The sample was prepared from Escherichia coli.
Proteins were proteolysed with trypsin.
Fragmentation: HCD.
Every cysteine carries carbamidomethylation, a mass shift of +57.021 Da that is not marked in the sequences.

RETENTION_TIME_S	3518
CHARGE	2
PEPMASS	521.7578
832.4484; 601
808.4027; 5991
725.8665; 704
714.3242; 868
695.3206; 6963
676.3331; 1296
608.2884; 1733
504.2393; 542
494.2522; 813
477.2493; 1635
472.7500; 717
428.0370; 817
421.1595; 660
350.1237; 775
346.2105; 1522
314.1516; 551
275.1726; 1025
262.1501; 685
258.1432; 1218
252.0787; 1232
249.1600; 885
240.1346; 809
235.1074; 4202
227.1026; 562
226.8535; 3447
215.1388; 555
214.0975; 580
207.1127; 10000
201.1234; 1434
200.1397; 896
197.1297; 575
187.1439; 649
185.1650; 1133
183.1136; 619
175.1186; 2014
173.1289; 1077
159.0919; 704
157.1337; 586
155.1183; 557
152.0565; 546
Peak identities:
* 173.1289 = internal LS-CO
* 183.1136 = internal LS-H2O
* 201.1234 = internal LS
* 207.1127 = a2
* 235.1074 = b2
* 258.1432 = y2-NH3
* 275.1726 = y2
* 346.2105 = y3
* 421.1595 = internal SMMA
* 477.2493 = y4
* 608.2884 = y5
* 695.3206 = y6
* 808.4027 = y7
Suggested sequence: AYLSMMAQK [99%]
Modifications: none; Chemical formula: C45H75N11O13S2; Monoisotopic mass: 1041.4987 Da; Mass error: +2.2 ppm; Bonds covered: 6 of 8; Protein's organism: Escherichia coli; Neutral mass: 1041.501 Da